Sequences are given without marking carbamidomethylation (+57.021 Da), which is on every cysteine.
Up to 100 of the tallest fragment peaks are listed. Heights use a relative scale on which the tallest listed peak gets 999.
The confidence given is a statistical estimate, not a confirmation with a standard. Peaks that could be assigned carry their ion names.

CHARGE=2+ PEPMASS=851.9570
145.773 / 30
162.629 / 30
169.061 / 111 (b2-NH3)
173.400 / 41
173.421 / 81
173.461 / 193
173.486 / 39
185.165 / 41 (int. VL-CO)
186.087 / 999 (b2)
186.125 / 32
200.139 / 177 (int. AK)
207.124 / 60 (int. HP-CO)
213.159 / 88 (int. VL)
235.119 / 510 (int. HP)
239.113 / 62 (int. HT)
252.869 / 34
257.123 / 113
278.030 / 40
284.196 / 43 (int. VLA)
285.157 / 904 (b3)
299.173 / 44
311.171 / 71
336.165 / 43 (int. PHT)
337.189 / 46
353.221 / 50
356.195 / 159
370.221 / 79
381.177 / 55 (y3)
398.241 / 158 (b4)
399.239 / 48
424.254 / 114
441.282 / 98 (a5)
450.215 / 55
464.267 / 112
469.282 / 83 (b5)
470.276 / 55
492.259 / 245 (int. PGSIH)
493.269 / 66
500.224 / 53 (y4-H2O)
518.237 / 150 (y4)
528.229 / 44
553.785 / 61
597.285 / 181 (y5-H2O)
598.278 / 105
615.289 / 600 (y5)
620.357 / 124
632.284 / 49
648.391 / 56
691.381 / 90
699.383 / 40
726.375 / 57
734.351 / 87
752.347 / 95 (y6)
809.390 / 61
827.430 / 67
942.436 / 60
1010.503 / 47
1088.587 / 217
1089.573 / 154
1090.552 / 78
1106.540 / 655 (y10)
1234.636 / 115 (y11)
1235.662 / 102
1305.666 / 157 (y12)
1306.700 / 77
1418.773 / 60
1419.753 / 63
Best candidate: GQVLAKPGSIHPHTNF
Estimated probability: 0.99
Chemical formula: C77H119N23O21 | Calculated monoisotopic mass: 1701.8951 Da | Precursor error: +2.6 ppm | Intensity explained: 64% | Cleavages seen: 9 of 15 | Protein: Elongation factor Tu (tuf, Q8R603) | Taxon: Fusobacterium nucleatum | Order taken from the database: G1-Q2, P7-I10, T14-F16

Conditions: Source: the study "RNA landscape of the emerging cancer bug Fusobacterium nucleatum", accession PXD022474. Taxonomy: Fusobacterium nucleatum subsp. nucleatum ATCC 23726. Experimental condition: strain: ATCC 23726. Peptides were generated by digestion with trypsin. Note that the data were acquired on Orbitrap Fusion with HCD fragmentation.